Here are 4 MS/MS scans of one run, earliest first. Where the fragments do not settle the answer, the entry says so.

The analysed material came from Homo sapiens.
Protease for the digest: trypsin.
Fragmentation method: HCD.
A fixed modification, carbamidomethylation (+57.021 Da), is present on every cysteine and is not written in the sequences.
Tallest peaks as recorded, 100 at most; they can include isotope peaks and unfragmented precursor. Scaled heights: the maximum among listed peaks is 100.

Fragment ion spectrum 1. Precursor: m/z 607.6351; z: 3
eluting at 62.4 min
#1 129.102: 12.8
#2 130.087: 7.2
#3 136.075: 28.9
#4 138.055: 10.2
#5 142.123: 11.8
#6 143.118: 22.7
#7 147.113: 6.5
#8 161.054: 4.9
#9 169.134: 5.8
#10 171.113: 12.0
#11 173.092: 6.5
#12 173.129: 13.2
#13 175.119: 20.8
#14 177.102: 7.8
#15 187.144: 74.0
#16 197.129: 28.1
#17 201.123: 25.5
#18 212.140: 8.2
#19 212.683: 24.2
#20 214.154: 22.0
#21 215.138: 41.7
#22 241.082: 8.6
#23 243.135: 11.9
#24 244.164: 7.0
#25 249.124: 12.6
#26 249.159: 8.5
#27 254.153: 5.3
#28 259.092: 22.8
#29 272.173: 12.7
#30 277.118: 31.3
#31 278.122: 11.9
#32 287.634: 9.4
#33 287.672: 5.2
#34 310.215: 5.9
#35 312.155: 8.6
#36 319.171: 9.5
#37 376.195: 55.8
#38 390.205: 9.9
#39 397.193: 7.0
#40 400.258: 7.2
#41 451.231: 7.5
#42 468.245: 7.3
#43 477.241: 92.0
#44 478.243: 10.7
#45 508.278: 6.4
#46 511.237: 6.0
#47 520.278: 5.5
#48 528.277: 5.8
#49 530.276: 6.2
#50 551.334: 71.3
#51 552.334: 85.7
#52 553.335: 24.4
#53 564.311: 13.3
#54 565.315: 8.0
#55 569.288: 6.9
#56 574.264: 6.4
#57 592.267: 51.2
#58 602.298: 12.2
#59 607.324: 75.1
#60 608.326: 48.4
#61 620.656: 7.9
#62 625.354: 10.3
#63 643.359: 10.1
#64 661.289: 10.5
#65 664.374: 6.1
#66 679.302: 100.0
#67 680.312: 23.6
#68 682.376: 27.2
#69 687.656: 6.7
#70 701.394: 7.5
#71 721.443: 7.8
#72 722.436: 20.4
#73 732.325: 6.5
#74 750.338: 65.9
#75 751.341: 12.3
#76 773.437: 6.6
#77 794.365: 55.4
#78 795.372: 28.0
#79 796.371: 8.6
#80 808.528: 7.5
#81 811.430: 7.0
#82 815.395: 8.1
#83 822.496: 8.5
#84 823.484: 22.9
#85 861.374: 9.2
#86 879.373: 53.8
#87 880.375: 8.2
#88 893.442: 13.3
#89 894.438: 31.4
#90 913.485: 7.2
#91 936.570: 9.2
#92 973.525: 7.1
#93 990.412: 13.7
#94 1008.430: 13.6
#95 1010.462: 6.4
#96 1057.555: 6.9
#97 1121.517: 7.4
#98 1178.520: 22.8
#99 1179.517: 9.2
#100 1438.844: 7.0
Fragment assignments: y1 +R 175.119 | y3 +SG 319.171 | y4 +G 376.195 | y5 +T 477.241 | y6 +D 592.267 | y7 +S 679.302 | y8 +A 750.338 | y9 +E 879.373 | y10 +E 1008.430 | y11 +L 1121.517 | y12 +G 1178.520 | b2 +LT 215.138 | b6 643.359 | y6-H2O 574.264 | y6-H2O^2 287.634 | y7-H2O 661.289 | y8-H2O 732.325 | y9-H2O 861.374 | y10-H2O 990.412 | b2-H2O 197.129 | b3-H2O 310.215 | b6-H2O 625.354 | b7-H2O 682.376 | a2 187.144 | GL-CO internal 143.118 | GL internal 171.113 | LS-CO internal 173.129 | LS internal 201.123 | EE-H2O internal 241.082 | LE internal 243.135 | EE internal 259.092 | y5 M+1 478.243 | y8 M+1 751.341 | y9 M+1 880.375 | y12 M+1 1179.517
Suggested sequence: LTLSEVGLEEASDTGSGR (confidence 0.99)

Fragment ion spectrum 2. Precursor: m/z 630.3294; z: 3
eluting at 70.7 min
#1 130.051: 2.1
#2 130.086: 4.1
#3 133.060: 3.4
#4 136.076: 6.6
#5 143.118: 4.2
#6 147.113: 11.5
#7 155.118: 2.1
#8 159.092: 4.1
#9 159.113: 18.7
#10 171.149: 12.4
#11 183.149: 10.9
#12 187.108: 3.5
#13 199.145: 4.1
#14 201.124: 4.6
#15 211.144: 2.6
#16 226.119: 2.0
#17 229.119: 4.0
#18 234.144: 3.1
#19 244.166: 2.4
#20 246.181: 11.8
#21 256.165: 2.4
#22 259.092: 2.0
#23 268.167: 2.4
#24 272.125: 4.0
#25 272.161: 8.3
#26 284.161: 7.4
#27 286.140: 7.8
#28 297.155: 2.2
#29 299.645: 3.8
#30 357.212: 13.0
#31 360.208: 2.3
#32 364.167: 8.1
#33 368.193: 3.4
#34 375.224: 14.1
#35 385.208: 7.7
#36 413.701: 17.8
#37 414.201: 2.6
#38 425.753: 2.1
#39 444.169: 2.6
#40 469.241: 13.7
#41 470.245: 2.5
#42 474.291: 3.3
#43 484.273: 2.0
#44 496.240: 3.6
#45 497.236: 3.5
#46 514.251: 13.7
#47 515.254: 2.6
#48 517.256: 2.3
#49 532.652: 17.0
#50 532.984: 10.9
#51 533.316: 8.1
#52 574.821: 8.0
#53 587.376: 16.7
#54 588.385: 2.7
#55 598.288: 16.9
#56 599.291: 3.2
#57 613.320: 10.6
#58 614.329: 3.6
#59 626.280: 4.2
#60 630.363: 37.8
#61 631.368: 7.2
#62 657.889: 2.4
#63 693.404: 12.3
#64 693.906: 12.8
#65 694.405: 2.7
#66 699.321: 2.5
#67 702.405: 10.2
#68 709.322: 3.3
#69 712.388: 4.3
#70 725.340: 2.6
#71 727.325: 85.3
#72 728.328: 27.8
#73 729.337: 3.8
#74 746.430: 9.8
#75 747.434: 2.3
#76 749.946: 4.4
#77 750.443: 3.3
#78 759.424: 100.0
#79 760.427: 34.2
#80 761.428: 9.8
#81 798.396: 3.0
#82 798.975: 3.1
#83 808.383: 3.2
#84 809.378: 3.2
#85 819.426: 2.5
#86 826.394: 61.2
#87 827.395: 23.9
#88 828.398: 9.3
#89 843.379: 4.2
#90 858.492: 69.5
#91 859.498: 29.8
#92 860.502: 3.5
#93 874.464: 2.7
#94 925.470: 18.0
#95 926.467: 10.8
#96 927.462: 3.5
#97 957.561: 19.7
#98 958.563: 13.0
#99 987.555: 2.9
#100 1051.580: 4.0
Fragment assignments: y1 +K 147.113 | y2 +V 246.181 | y3 +E 375.224 | y4 +V 474.291 | y5 +L 587.376 | y6 +D 702.405 | y7 +G 759.424 | y8 +V 858.492 | y9 +V 957.561 | y1-NH3 130.086 | y3-H2O 357.212 | VVG internal 256.165 | VGD internal 272.125 | GDL internal 286.140 | VGDL internal 385.208 | NAEE internal 444.169 | y5 M+1 588.385 | y7 M+1 760.427 | y7 M+2 761.428 | y8 M+1 859.498 | y8 M+2 860.502 | y9 M+1 958.563
Suggested sequence: [+42.0106]-M[+15.9949]SINAEEVVVGDLVEVK (confidence 0.60); M[+15.9949]QINAEEVVVGDLVEVK isolated at M+1 (confidence 0.30)
Another sequence also explains some of the peaks.

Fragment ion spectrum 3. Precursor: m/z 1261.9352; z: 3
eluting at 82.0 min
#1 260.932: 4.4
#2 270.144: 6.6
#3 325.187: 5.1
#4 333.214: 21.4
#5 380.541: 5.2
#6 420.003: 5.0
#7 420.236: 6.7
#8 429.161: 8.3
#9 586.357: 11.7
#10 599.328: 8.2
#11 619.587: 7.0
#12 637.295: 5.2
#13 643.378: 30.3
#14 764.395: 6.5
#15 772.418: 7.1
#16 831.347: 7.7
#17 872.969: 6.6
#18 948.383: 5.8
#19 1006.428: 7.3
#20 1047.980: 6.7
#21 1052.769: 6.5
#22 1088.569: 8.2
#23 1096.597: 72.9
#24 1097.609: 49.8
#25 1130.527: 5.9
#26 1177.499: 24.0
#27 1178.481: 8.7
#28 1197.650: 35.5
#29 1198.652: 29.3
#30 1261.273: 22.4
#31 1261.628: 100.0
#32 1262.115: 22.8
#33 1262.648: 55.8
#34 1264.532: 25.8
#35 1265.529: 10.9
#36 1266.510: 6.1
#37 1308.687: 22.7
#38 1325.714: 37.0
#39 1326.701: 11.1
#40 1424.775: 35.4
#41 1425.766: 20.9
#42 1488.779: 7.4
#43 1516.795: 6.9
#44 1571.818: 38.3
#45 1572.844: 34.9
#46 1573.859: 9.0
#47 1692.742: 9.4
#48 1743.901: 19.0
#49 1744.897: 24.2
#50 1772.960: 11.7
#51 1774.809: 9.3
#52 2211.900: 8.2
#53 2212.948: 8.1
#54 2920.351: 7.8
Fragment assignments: y3 +SVK 333.214 | y6 +PGV 586.357 | y7 +G 643.378 | y8 +E 772.418 | y11 +PNL 1096.597 | y12 +T 1197.650 | y12^2 599.328 | y13 +Q 1325.714 | y14 +V 1424.775 | b11 1177.499 | b12 +S 1264.532 | b19^2 1006.428 | y13-NH3 1308.687 | PNL internal 325.187 | PDTD internal 429.161 | y11 M+1 1097.609 | y12 M+1 1198.652 | b12 M+1 1265.529 | y14 M+1 1425.766
Suggested sequence: GSETSHCFTGLSPDTDYGVTVFVQTPNLEGPGVSVK isolated at M+1 (confidence 0.90)

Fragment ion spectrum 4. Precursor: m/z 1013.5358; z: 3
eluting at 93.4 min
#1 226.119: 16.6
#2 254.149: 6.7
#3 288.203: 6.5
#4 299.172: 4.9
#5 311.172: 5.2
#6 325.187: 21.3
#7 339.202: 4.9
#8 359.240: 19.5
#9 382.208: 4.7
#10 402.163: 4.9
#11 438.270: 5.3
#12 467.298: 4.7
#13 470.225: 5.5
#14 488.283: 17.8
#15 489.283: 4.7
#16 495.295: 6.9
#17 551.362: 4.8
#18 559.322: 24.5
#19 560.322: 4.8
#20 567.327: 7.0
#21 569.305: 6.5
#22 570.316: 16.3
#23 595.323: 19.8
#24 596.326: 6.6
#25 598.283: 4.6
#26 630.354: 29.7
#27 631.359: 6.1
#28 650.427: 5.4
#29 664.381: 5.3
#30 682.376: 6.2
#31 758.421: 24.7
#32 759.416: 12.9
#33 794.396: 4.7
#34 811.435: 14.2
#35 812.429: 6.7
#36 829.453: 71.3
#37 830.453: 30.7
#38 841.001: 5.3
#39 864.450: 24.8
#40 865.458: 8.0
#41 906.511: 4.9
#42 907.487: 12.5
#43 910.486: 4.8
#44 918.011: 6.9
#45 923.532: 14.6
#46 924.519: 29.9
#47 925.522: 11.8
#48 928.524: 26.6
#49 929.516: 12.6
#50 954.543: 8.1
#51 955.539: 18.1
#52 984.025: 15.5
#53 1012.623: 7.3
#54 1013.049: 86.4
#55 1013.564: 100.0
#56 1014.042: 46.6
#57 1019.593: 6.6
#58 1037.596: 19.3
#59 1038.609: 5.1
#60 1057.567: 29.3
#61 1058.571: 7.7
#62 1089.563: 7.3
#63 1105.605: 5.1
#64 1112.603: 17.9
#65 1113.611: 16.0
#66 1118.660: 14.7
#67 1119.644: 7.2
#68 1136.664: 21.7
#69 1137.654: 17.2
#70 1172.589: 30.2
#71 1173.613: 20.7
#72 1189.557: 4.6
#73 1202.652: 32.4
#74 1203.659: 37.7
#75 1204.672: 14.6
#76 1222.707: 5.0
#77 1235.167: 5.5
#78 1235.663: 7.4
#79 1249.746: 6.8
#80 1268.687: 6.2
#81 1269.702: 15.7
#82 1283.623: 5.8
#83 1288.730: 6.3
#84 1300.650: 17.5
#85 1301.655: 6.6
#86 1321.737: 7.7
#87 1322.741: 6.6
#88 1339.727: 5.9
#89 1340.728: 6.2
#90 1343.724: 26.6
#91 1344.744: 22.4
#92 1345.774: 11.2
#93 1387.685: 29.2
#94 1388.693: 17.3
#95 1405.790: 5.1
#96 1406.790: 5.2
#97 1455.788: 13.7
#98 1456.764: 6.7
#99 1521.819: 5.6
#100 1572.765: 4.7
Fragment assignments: y2 +LR 288.203 | y3 +A 359.240 | y4 +E 488.283 | y5 +A 559.322 | y6 +A 630.354 | y7 +Q 758.421 | y8 +A 829.453 | y9 +V 928.524 | y10 +E 1057.567 | y11 +D 1172.589 | y12 +Q 1300.650 | y13 +S 1387.685 | y15 +GQ 1572.765 | b8 811.435 | b9 +L 924.519 | b10 +L 1037.596 | b11 +V 1136.664 | b12 +L 1249.746 | y12-NH3 1283.623 | b3-H2O 311.172 | b5-NH3 470.225 | b8-NH3 794.396 | b9-H2O 906.511 | b9-NH3 907.487 | b10-H2O 1019.593 | b11-H2O 1118.660 | b11-NH3 1119.644 | PQ internal 226.119 | VAQ internal 299.172 | PQV internal 325.187 | TDGQ internal 402.163 | PQVL internal 438.270 | PQVLLV internal 650.427 | y4 M+1 489.283 | y5 M+1 560.322 | y6 M+1 631.359 | y8 M+1 830.453 | b9 M+1 925.522 | b10 M+1 1038.609 | y10 M+1 1058.571 | y12 M+1 1301.655 | y13 M+1 1388.693
Suggested sequence: INTGTPQVLLVLTDGQSQDEVAQAAEALR isolated at M+1 (confidence 0.90)